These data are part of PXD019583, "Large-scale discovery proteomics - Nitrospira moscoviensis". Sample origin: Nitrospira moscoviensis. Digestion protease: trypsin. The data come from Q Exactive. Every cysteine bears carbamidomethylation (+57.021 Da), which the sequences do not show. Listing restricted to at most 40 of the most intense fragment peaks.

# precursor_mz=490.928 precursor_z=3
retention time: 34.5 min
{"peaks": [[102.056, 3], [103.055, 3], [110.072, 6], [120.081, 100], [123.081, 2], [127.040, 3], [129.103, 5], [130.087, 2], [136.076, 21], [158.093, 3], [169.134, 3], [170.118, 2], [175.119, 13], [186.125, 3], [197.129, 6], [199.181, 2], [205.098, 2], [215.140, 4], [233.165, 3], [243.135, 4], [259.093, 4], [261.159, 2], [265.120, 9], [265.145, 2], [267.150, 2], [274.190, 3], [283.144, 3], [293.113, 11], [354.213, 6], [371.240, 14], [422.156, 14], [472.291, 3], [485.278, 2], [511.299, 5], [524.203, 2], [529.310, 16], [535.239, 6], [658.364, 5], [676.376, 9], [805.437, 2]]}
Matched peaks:
m/z 120.08: imm. F
m/z 136.08: imm. Y
m/z 529.31: y5
m/z 371.24: y3
m/z 422.16: b3
m/z 175.12: y1
m/z 293.11: b2
m/z 676.38: y6
m/z 265.12: a2
m/z 354.21: y3-NH3
m/z 197.13: int PV
m/z 535.24: b4
m/z 658.36: y6-H2O
m/z 511.30: y5-H2O
m/z 259.09: int EE
m/z 243.14: int EI
m/z 215.14: int EI-CO
m/z 186.13: y3(2+)
m/z 102.06: imm. E
m/z 472.29: y4
m/z 158.09: y1-NH3
m/z 233.17: int LF-CO
m/z 169.13: int PV-CO
m/z 274.19: y2
m/z 261.16: int LF
m/z 805.44: y7-H2O
m/z 205.10: int FG
Suggested sequence: YEEILFFGTPVR - 0.99
Modifications: none | Calculated mass: 1469.7555 Da | Precursor neutral mass: 1469.762 Da